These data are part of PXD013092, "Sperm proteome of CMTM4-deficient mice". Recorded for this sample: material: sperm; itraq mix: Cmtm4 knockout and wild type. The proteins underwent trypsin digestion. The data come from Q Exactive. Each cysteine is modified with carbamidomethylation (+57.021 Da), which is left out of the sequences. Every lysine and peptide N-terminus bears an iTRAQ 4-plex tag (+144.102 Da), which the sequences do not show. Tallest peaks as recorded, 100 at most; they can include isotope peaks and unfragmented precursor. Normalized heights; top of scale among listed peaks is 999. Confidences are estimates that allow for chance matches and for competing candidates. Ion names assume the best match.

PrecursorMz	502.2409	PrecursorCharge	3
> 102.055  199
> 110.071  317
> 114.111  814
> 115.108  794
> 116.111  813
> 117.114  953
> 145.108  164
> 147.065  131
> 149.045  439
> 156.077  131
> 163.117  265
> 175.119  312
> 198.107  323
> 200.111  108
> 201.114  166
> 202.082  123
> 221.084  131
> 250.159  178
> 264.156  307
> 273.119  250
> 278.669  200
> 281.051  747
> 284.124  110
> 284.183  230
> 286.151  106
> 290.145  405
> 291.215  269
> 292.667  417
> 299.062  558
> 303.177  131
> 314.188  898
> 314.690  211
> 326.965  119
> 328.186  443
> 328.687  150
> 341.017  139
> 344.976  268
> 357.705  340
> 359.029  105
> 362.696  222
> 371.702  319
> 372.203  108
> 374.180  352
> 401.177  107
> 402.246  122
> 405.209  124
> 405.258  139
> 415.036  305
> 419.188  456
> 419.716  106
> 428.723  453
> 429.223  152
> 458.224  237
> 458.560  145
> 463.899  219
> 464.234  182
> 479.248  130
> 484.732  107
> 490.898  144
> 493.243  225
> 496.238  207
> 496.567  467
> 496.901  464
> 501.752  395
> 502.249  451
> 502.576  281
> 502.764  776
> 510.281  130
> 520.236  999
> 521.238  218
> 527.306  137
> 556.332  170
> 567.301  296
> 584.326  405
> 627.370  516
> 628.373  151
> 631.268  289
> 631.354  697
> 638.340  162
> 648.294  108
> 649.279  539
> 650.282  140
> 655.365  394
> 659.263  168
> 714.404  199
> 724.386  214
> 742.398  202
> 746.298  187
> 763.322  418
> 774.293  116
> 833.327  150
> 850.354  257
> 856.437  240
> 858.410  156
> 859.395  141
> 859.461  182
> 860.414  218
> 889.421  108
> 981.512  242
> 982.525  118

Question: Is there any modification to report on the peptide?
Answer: None.

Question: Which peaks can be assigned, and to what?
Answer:
* 290.145 = y2
* 419.188 = y3
* 520.236 = y4
* 649.279 = y5
* 763.322 = y6
* 850.354 = y7
* 527.306 = b3
* 264.156 = b3²⁺
* 584.326 = b4
* 292.667 = b4²⁺
* 655.365 = b5
* 328.186 = b5²⁺
* 742.398 = b6
* 371.702 = b6²⁺
* 856.437 = b7
* 428.723 = b7²⁺
* 493.243 = b8²⁺
* 273.119 = y2-NH3
* 401.177 = y3-H2O
* 631.268 = y5-H2O
* 746.298 = y6-NH3
* 833.327 = y7-NH3
* 510.281 = b3-NH3
* 567.301 = b4-NH3
* 638.340 = b5-NH3
* 724.386 = b6-H2O
* 362.696 = b6-H2O²⁺
* 419.716 = b7-H2O²⁺
* 484.732 = b8-NH3²⁺
* 556.332 = a4
* 627.370 = a5
* 714.404 = a6
* 496.238 = precursor-H2O³⁺
* 496.567 = precursor-NH3³⁺
* 202.082 = SN internal
* 284.124 = PEG internal
* 286.151 = ER internal
* 102.055 = immonium E
* 145.108 = intact tag
* 114.111 = reporter ion
* 115.108 = reporter ion
* 116.111 = reporter ion
* 117.114 = reporter ion
* 328.687 = b5²⁺ isotope
* 372.203 = b6²⁺ isotope
* 429.223 = b7²⁺ isotope
* 496.901 = precursor-NH3³⁺ isotope
* 521.238 = y4 isotope
* 628.373 = a5 isotope
* 650.282 = y5 isotope

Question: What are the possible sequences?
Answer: RPEGASNETERD (almost certain)

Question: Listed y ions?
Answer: y2, y3, y4, y5, y6 and y7.

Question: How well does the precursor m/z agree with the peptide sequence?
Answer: The error is -1.8 ppm, given a calculated m/z of 502.2418.

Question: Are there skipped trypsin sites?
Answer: After R11; 1 in total.

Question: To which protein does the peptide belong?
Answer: Peroxisomal membrane protein PEX14 (Pex14, Q9R0A0), residues 365 to 376.